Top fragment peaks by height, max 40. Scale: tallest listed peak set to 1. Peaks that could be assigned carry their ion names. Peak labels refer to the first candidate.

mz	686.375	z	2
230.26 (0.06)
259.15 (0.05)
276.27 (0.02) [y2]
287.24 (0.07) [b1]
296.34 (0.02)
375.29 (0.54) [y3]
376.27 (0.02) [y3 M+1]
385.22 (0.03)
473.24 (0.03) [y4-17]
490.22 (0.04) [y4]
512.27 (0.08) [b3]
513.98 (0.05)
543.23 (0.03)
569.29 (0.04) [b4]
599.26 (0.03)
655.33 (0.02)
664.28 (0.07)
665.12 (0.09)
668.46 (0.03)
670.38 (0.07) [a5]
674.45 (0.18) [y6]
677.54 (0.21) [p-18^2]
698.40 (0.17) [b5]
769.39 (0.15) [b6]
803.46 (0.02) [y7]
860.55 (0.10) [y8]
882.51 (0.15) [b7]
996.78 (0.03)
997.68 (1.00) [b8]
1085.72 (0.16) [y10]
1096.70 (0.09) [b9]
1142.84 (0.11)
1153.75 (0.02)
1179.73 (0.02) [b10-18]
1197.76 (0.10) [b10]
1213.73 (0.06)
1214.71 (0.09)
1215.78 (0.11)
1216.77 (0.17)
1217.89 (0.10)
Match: (tmt)-GPQGEAIDVTR, 0.99
Chemical formula: C55[13C]4H99N16[15N]O20
Calculated mass: 1370.7357 Da
Share of listed intensity explained: 74%
Cleavages seen: 9 of 10
Organism: Paratrimastix pyriformis
Measured neutral mass: 1370.735 Da
Order not shown by the fragments: P2-Q3

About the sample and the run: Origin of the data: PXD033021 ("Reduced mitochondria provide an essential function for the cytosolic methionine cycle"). The origin of the sample is Paratrimastix pyriformis. Cleavage enzyme: trypsin. Data were collected with CID fragmentation on Orbitrap Fusion. Fragment masses are of low resolution, good to about 0.5 m/z.